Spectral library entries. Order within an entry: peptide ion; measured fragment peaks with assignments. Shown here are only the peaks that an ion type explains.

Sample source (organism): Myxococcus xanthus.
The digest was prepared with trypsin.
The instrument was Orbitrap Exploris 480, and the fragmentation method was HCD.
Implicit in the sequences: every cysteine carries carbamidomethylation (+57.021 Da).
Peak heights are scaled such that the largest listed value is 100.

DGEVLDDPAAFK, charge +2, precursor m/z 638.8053
274.103 (12) <a3>
276.171 (1) <y2-H2O>
284.088 (12) <b3-H2O>
284.125 (1) <int. DPA>
286.139 (4) <int. GEV>
294.181 (13) <y2>
302.098 (100) <b3>
328.187 (2) <int. VLD>
344.146 (2) <int. LDD>
355.161 (7) <int. DPAA>
365.217 (8) <y3>
373.171 (5) <a4>
383.157 (3) <b4-H2O>
387.203 (3) <int. PAAF>
399.154 (2) <int. DDPA>
401.167 (19) <b4>
436.257 (1) <y4>
438.727 (1) <y8 2+>
443.214 (1) <int. VLDD>
486.256 (2) <a5>
496.235 (1) <b5-H2O>
514.247 (3) <b5>
533.308 (58) <y5>
648.335 (16) <y6>
763.361 (50) <y7>
858.434 (1) <y8-H2O>
876.445 (81) <y8>
975.513 (35) <y9>
Certainty: almost certain, 99%

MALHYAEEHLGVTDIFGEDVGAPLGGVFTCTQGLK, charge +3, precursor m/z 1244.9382
317.218 (5) <y3>
453.229 (7) <b4>
541.735 (4) <b9 2+>
616.293 (9) <b5>
676.326 (7) <b12 2+>
687.333 (5) <b6>
689.365 (26) <y13 2+>
706.357 (5) <y6>
784.366 (20) <b14 2+>
807.410 (9) <y7>
816.379 (6) <b7>
840.908 (18) <b15 2+>
914.441 (18) <b16 2+>
942.955 (4) <b17 2+>
945.404 (6) <b8>
954.462 (16) <y8>
1007.482 (10) <b18 2+>
1053.548 (5) <y9>
1064.992 (34) <b19 2+>
1105.510 (5) <b20-H2O 2+>
1110.556 (9) <y10>
1114.523 (24) <b20 2+>
1143.030 (32) <b21 2+>
1167.579 (29) <y11>
1178.556 (44) <b22 2+>
1195.564 (7) <b10>
1269.643 (5) <y25 2+>
1280.662 (5) <y12>
1340.645 (5) <b26 2+>
1351.651 (8) <b12>
1377.720 (100) <y13>
1448.773 (10) <y14>
1505.771 (40) <y15>
1567.752 (6) <b14>
1604.849 (7) <y16>
1680.820 (11) <b15>
1719.883 (6) <y17>
1905.954 (7) <y19>
2356.077 (12) <b22>
Certainty: almost certain, 99%

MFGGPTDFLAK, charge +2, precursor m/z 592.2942
251.121 (100) <a2>
262.118 (5) <int. FGG>
279.116 (16) <b2>
314.132 (4) <int. PTD>
331.236 (5) <y3>
336.136 (6) <b3>
364.153 (1) <int. TDF>
371.157 (2) <int. GPTD>
376.188 (1) <int. DFL>
393.160 (2) <b4>
396.219 (10) <y7 2+>
424.729 (3) <y8 2+>
461.202 (2) <int. PTDF>
478.303 (8) <y4>
526.772 (3) <y10 2+>
574.285 (2) <int. PTDFL>
645.325 (2) <int. PTDFLA>
694.377 (4) <y6>
791.431 (16) <y7>
848.451 (15) <y8>
887.460 (2) <y9-H2O>
888.443 (2) <y9-NH3>
905.471 (87) <y9>
1052.538 (24) <y10>
Certainty: almost certain, 99%

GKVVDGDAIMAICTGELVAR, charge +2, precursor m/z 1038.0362
267.182 (24) <b3-H2O>
285.192 (41) <b3>
345.225 (6) <y3>
384.260 (30) <b4>
458.310 (11) <y4>
481.279 (4) <b5-H2O>
499.288 (58) <b5>
556.311 (4) <b6>
644.376 (9) <y6>
671.338 (26) <b7>
714.377 (5) <a8>
724.364 (6) <b8-H2O>
742.374 (23) <b8>
745.420 (12) <y7>
827.463 (5) <a9>
837.449 (5) <b9-H2O>
855.456 (43) <b9>
905.451 (52) <y8>
986.498 (19) <b10>
1018.538 (37) <y9>
1029.029 (14) <parent-H2O 2+>
1029.517 (20) <parent-NH3 2+>
1057.531 (19) <b11>
1089.572 (55) <y10>
1170.617 (19) <b12>
1220.613 (100) <y11>
1333.693 (41) <y12>
1404.736 (38) <y13>
1519.768 (11) <y14>
1520.766 (12) <y14 13C>
1576.783 (62) <y15>
1691.818 (55) <y16>
1790.889 (33) <y17>
1889.941 (9) <y18>
Certainty: almost certain, 99%

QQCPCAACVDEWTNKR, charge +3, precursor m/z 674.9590
257.126 (17) <b2>
518.306 (15) <y4>
536.243 (21) <y13 3+>
668.953 (46) <parent-H2O 3+>
755.339 (17) <y12 2+>
803.858 (100) <y13 2+>
833.423 (29) <y6>
883.879 (20) <y14 2+>
884.373 (23) <y14 2+ 13C>
948.452 (45) <y7>
1047.535 (23) <y8>
1207.561 (17) <y9>
1278.595 (17) <y10>
1349.631 (14) <y11>
Certainty: almost certain, 99%